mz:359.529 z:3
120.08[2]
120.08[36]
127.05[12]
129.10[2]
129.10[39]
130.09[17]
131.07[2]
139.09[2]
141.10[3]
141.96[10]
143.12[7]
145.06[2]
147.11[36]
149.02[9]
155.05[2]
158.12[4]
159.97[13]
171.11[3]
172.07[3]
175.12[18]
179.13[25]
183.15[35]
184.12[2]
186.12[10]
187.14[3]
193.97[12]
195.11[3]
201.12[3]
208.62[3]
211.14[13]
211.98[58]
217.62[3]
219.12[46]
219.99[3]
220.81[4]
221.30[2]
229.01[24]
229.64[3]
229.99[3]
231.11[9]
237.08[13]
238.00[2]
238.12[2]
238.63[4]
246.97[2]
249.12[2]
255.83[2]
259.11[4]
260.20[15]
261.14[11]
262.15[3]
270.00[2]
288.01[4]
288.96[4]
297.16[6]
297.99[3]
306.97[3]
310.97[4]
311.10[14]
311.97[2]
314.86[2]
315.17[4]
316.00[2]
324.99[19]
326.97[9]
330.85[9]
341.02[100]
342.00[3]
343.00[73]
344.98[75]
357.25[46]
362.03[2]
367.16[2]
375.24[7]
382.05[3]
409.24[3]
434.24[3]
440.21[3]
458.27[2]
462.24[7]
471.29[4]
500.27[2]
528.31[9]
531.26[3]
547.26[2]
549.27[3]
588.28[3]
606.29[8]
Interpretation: GKEFSGNPIK - almost certain, 99%
Theoretical neutral mass: 1075.5662 Da
Bond coverage: 8 of 9
Protein match: RNA-binding protein FUS (FUS, P35637)
Protein's organism: Homo sapiens
Cleavage: one end was not made by the enzyme
Residues the ladder does not order: G1-K2
Fragment annotation:
357.25 y(3)
129.10 y(1)-H2O
147.11 y(1)
120.08 imm F
179.13 y(3)²⁺
130.09 y(1)-NH3
260.20 y(2)
186.12 b(2)
528.31 y(5)
606.29 b(6)
462.24 b(4)
297.16 b(3)-H2O
259.11 internal SGN
471.29 y(4)
315.17 b(3)
588.28 b(6)-H2O
531.26 b(5)-H2O
549.27 b(5)
434.24 a(4)

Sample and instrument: Source species: Homo sapiens. Sample details: strain: LX-2; material: cell lysate; treatment: TGF-β1. Protease: trypsin. Fragmentation by HCD; spectra measured on Q Exactive.